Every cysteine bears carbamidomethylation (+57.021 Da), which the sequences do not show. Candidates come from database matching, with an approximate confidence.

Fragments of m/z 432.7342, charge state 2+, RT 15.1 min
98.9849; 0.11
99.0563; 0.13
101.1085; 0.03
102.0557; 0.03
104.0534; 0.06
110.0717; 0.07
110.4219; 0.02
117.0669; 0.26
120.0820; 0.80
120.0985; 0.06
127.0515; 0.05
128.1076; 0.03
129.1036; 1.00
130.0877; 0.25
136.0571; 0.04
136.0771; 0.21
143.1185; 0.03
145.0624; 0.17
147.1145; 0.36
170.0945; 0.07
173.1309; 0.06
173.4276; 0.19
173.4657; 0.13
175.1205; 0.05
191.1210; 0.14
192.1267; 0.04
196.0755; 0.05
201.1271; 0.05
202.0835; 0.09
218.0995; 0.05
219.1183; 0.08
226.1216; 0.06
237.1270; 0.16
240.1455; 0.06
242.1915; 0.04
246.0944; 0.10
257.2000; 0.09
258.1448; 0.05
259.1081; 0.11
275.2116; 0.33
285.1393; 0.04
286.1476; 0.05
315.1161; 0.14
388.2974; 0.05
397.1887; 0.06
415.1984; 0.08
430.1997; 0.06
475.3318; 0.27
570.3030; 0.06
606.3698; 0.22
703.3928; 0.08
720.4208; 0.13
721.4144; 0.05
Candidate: GSNMSIKK
Match confidence: 99%
Chemical formula: C35H65N11O12S | Monoisotopic mass: 863.4535 Da | Error: +0.4 ppm | Intensity explained: 50% | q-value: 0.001 | Residues whose order the peaks leave open: G1-S2
Fragment annotation:
- 147.1145: y1
- 275.2116: y2
- 388.2974: y3
- 475.3318: y4
- 606.3698: y5
- 720.4208: y6
- 145.0624: b2
- 259.1081: b3
- 129.1036: y1-H2O
- 130.0877: y1-NH3
- 257.2000: y2-H2O
- 703.3928: y6-NH3
- 127.0515: b2-H2O
- 117.0669: a2
- 101.1085: imm K
- 104.0534: imm M

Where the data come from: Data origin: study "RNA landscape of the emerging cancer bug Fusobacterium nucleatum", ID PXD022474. The sample derives from Fusobacterium nucleatum subsp. nucleatum ATCC 23726. Recorded for this sample: strain: ATCC 23726. Cleaved with trypsin. Instrument = Orbitrap Fusion; fragmentation = HCD.